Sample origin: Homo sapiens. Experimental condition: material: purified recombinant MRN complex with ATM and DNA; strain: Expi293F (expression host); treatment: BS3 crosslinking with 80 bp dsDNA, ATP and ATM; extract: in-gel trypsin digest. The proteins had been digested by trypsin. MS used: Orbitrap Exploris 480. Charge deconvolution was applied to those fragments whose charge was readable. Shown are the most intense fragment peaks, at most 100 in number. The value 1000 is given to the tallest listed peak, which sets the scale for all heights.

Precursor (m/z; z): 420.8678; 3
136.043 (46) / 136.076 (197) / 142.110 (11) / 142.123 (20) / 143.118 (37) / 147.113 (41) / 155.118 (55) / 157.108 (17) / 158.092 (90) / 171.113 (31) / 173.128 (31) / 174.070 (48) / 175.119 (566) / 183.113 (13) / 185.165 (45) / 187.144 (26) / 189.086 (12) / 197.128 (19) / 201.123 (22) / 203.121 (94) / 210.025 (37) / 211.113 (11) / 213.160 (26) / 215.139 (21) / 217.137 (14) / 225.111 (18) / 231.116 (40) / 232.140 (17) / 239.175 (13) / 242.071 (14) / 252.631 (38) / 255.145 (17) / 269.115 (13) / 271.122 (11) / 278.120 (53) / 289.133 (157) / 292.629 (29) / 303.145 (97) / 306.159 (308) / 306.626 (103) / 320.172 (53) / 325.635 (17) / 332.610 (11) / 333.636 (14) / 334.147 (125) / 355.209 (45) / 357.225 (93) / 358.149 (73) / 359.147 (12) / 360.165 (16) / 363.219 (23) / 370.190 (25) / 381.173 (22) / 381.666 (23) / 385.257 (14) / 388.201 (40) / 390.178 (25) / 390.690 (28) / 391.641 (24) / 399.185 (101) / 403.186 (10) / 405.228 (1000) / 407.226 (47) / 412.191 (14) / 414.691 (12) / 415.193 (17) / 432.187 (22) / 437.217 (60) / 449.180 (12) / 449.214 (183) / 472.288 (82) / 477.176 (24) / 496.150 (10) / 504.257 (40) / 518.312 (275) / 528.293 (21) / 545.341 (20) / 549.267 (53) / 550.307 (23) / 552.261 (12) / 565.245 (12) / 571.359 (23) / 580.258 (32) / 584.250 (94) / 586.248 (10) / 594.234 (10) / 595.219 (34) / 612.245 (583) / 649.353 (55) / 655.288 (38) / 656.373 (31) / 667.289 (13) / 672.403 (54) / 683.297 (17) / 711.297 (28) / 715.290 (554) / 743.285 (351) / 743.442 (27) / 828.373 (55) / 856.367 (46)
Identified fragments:
y1: 175.119
y2: 306.159
y3: 405.228
y4: 518.312
y8^2: 549.267
b2: 320.172
b3: 449.214
b3^2: 225.111
b5: 743.285
b6: 856.367
y1-H2O: 157.108
y1-NH3: 158.092
y2-NH3: 289.133
y3-NH3: 388.201
b2-NH3: 303.145
b3-NH3: 432.187
a5: 715.290
a6: 828.373
precursor-NH3^3: 415.193
int IV-CO: 185.165
int VM-CO: 203.121
int IV: 213.160
int VM: 231.116
imm. Y: 136.076
Plausible peptides:
#1 YREM(+15.99)M(+15.99)IVMR | 99%
PTMs: oxidation on M4 and oxidation on M5
Precursor mass error: -0.7 ppm
Intensity explained: 59%
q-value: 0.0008
Taxon: Homo sapiens
Measured neutral mass: 1259.582 Da
Order taken from the database: none